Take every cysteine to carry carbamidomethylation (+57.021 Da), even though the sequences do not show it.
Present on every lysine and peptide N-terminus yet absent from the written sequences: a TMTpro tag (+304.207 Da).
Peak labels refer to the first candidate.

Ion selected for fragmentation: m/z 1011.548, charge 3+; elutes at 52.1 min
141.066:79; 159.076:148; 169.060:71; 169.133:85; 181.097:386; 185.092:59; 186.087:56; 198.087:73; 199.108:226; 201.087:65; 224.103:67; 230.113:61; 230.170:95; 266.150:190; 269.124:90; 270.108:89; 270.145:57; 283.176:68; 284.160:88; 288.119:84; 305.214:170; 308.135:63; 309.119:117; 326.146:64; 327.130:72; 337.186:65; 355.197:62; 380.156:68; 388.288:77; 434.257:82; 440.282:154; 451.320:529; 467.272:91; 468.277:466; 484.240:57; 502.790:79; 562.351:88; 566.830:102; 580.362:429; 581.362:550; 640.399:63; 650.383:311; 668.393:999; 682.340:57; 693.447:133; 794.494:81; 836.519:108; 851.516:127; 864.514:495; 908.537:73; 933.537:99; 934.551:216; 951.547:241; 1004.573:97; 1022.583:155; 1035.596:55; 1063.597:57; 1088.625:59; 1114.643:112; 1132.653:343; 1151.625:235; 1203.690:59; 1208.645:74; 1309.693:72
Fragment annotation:
* 451.320 = y1
* 580.362 = y2
* 693.447 = y3
* 794.494 = y4
* 851.516 = y5
* 468.277 = b1
* 581.362 = b2
* 668.393 = b3
* 864.514 = b5
* 951.547 = b6
* 1022.583 = b7
* 1151.625 = b8
* 1208.645 = b9
* 1309.693 = b10
* 562.351 = y2-18
* 934.551 = y6-18
* 1035.596 = y7-64
* 1132.653 = y8-64
* 1203.690 = y9-64
* 650.383 = b3-18
* 933.537 = b6-18
* 1004.573 = b7-18
* 440.282 = a1
* 640.399 = a3
* 836.519 = a5
* 141.066 = int. SA-18
* 159.076 = int. SA
* 185.092 = int. SP
* 186.087 = int. QG
* 201.087 = int. AE
* 230.113 = int. TQ
* 266.150 = int. SPV-18
* 270.108 = int. SAE-18
* 284.160 = int. SPV
* 288.119 = int. SAE
* 355.197 = int. PVSA
* 484.240 = int. PVSAE
* 305.214 = tag ion
Top hit: YLSPVSAEGTQGGTIAPM(+15.99)TGTIEK
Chance of being right: 90%
Modified residues: oxidation on M18; Calculated monoisotopic mass: 3031.6033 Da; Order not fixed by the main ion series: P4-V5, Q11-T19

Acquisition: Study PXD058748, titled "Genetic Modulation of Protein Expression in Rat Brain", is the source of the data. The sample under study is from Rattus norvegicus. Enzyme used for proteolysis: trypsin. MS instrument: Orbitrap Fusion | fragmentation: HCD.